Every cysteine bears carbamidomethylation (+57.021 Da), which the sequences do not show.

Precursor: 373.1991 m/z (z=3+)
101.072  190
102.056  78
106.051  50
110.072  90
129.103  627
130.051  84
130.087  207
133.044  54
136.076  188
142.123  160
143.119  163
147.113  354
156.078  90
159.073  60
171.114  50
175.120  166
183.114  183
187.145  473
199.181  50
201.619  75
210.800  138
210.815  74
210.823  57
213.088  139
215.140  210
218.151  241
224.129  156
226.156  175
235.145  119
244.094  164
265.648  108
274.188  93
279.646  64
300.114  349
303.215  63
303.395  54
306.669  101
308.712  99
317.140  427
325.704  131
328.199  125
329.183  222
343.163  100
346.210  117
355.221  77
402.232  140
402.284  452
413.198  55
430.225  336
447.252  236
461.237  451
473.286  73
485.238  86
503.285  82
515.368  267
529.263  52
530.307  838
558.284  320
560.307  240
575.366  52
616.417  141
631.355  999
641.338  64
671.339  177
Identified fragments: [(147.11, "y1+ +K"), (218.15, "y2+ +A"), (346.21, "y3+ +Q"), (461.24, "y4+ +D"), (560.31, "y5+ +V"), (317.14, "b2+ +CR"), (159.07, "b2++"), (430.23, "b3+ +L"), (558.28, "b4+ +Q"), (279.65, "b4++"), (329.18, "b5++ +V"), (129.10, "y1-H2O+"), (130.09, "y1-NH3+"), (328.20, "y3-H2O+"), (671.34, "y6-NH3+"), (300.11, "b2-NH3+"), (413.20, "b3-NH3+"), (133.04, "a1+"), (402.23, "a3+"), (343.16, "internal-QVD"), (101.07, "immonium Q")]
Rank 1: CRLQVDQAK (prob. 0.99)
Mods: only the fixed ones
Monoisotopic mass: 1116.5710 Da
Intensity explained: 40%
Cleavages seen: 7 of 8
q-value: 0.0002
Source protein: Phosphate carrier protein, mitochondrial (Mpcp2, Q9XZE4)
Position in protein: 88-96
Precursor neutral mass: 1116.575 Da
Order taken from the database: C1-R2

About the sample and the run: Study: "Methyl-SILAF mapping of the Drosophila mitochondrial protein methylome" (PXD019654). Sample source (organism): Drosophila melanogaster. The proteins were cleaved with trypsin. The method of fragmentation was HCD.